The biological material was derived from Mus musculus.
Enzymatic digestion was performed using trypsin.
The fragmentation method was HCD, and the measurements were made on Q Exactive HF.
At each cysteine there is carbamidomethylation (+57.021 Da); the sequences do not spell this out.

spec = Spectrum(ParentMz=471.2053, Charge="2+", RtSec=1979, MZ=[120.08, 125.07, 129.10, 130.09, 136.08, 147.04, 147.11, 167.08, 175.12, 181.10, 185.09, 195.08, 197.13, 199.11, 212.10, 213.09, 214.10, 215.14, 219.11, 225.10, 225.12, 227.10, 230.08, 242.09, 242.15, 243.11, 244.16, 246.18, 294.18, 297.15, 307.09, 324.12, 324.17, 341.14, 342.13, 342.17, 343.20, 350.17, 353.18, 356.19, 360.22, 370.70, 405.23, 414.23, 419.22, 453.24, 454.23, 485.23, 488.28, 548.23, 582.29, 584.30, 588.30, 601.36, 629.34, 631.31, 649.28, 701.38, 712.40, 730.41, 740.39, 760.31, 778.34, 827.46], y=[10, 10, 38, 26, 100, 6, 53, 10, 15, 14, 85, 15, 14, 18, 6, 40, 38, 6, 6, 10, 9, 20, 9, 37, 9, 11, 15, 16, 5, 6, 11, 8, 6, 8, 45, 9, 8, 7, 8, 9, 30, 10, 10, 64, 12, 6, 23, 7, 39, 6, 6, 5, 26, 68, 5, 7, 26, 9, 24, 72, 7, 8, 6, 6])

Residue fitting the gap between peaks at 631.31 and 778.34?
The residue mass of methionine (M) with oxidation is 147.04, which matches the gap of 147.03.

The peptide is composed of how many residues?
7 amino acid residues.

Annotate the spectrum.
147.11  y1
294.18  y2
631.31  y5
778.34  y6
129.10  y1-H2O
130.09  y1-NH3
120.08  imm. F
136.08  imm. Y

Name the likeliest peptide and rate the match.
YM(ox)SSYFK - probable, 95%

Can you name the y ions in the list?
y1, y2, y5 and y6.